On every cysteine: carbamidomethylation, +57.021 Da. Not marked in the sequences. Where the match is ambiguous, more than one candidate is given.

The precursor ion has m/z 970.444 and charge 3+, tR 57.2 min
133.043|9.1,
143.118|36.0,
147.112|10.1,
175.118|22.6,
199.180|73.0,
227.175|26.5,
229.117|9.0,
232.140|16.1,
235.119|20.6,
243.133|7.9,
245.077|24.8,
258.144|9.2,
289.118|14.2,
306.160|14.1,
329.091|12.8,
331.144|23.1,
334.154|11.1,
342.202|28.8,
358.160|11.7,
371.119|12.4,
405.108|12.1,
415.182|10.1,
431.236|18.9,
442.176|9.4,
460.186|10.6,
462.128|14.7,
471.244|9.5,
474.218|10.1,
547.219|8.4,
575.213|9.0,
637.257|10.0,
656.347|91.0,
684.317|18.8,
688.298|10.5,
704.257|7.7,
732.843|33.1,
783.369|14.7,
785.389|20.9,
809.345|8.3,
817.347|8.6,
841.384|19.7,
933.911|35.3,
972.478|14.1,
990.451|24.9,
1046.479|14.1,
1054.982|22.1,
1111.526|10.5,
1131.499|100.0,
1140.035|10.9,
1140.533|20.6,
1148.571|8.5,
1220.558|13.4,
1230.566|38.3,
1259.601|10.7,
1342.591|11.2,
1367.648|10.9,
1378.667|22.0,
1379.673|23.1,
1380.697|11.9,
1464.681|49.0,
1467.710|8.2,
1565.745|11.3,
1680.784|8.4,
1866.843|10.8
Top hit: LLDECGLELGEDTPHVCWEPQAQGR - very high
Chemical formula: C123H189N35O43S2; Calculated monoisotopic mass: 2908.3120 Da; Matched intensity: 69%; Backbone bonds with an ion: 18 of 24; From protein: Gasdermin-D (GSDMD, P57764); Location: 441-465; Protein's organism: Homo sapiens; Residues the ladder does not order: G10-D12, C17-W18, P20-Q21, A22-Q23
Fragment assignments: 175.118 -> y1 +R, 232.140 -> y2 +G, 431.236 -> y4 +AQ, 656.347 -> y6 +PQ, 785.389 -> y7 +E, 1131.499 -> y9 +CW, 1230.566 -> y10 +V, 684.317 -> y11²⁺ +H, 1464.681 -> y12 +P, 732.843 -> y12²⁺, 783.369 -> y13²⁺ +T, 933.911 -> y16²⁺ +GED, 990.451 -> y17²⁺ +L, 1054.982 -> y18²⁺ +E, 1111.526 -> y19²⁺ +L, 1140.035 -> y20²⁺ +G, 227.175 -> b2 +LL, 342.202 -> b3 +D, 471.244 -> b4 +E, 688.298 -> b6 +CG, 199.180 -> a2, 229.117 -> internal-LD, 235.119 -> internal-PH, 243.133 -> internal-LE, 245.077 -> internal-DE, 331.144 -> internal-CGL, 358.160 -> internal-LDE, 405.108 -> internal-DEC, 415.182 -> internal-LGED, 460.186 -> internal-ECGL, 462.128 -> internal-DECG, 809.345 -> internal-PHVCWE, 133.043 -> Imm-C(cam), 1140.533 -> y20²⁺ isotope

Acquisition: Sample: Homo sapiens. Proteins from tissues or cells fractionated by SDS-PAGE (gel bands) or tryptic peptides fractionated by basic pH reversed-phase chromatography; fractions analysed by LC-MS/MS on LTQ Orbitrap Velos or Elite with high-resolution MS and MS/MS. Conditions of this sample: clinical group: histologically normal; time: adult; material: monocytes; extract: basic reversed-phase peptide fractionation; method: basic reversed-phase fractionation, LTQ Orbitrap Elite; fraction: 08. Fragmentation | HCD.